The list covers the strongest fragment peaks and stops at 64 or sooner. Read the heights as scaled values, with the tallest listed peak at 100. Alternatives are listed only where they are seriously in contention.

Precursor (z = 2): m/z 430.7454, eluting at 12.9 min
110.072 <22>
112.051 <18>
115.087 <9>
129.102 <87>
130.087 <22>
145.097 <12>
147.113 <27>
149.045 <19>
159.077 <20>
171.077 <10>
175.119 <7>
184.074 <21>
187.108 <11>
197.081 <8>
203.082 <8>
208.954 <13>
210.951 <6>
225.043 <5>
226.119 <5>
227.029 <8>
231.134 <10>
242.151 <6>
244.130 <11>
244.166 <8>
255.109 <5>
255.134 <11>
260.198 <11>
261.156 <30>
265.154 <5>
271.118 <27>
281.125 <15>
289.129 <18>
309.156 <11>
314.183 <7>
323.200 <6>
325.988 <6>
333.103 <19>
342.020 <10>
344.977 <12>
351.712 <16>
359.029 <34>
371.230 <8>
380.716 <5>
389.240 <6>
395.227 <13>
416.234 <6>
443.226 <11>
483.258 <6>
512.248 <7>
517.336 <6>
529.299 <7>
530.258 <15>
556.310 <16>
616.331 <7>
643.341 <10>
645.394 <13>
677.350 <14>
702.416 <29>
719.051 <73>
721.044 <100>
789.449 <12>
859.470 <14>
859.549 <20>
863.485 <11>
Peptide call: ASGGAKELK (confidence 99%)
Mods: none | Theoretical neutral mass: 859.4763 Da | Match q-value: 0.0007 | From protein: Cytoplasmic dynein 1 heavy chain 1 (DYNC1H1, Q14204) | Location: 4497-4505 | Measured neutral mass: 859.476 Da | Stretches of unproven order: G4-A5
Peak annotations: y1-18 129.102, y7 702.416, y1 147.113, y1-17 130.087, b2 159.077, y7^2 351.712, y8^2 395.227, y6 645.394, y8 789.449, y2 260.198, y3-18 371.230, y6^2 323.200, y4 517.336, y3 389.240, b4-18 255.109

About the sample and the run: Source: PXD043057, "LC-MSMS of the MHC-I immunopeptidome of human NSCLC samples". Sampled organism(s): Homo sapiens. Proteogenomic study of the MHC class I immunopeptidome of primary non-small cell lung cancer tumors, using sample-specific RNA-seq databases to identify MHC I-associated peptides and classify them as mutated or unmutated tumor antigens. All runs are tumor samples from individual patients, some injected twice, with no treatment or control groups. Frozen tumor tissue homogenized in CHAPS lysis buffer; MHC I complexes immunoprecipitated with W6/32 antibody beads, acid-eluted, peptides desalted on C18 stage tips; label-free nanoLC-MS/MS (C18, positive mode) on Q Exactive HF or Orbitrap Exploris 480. The sample: material: lung tumor tissue; clinical group: non-small cell lung carcinoma; extract: MHC class I immunoprecipitation (W6/32), eluted peptides. Protease: none.